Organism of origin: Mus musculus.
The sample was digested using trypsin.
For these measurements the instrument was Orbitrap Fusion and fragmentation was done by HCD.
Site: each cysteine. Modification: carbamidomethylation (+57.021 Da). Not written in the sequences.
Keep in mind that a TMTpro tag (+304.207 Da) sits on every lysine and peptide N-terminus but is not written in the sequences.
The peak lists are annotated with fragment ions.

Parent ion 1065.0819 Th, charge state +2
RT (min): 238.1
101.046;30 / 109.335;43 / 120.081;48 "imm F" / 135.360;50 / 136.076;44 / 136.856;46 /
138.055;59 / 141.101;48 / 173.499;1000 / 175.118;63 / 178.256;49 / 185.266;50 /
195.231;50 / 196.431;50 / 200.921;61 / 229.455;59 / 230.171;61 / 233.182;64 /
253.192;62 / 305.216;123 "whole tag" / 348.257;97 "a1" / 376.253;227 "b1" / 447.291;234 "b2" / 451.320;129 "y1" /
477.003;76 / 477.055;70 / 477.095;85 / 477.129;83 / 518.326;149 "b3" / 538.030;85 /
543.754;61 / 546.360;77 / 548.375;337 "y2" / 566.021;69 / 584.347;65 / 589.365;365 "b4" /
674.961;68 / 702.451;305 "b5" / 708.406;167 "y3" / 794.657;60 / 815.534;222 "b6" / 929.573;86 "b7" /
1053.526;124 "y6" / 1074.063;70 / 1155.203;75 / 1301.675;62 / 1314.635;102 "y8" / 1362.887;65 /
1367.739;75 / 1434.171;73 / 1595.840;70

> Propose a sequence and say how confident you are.
AAAALINFTEDCPK
Assignment confidence: 99%